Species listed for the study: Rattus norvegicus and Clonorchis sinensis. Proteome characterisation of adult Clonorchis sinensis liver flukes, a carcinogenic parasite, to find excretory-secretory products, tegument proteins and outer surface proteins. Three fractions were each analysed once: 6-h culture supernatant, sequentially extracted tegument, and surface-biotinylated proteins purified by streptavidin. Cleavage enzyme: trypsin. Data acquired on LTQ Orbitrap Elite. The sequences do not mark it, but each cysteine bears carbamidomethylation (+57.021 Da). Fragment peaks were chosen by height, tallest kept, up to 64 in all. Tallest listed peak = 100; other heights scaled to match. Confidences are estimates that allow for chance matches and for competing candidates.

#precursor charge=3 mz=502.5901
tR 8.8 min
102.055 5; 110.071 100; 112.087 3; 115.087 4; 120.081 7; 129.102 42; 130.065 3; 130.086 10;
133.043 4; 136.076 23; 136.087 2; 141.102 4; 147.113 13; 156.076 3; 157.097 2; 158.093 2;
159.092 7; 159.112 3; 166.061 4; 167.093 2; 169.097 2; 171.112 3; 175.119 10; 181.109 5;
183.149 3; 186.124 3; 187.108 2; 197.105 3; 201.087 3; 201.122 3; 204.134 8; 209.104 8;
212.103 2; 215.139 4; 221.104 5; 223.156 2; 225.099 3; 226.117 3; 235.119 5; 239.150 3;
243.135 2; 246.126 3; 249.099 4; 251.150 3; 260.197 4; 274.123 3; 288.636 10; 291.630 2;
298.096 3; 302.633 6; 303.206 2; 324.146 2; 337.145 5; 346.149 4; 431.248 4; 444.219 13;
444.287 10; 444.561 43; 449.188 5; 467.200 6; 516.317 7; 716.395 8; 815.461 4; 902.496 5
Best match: HANGSHSVAEVRLE (moderate, 80%)
Annotated peaks: 102.06: imm E, 110.07: imm H, 112.09: imm R-NH3, 181.11: a2, 209.10: b2, 225.10: b5-H2O++, 243.14: y2-H2O, 302.63: b6++, 337.15: b7-H2O++, 346.15: b7++, 449.19: b5-H2O, 467.20: b5, 516.32: y4, 716.40: y6, 815.46: y7, 902.50: y8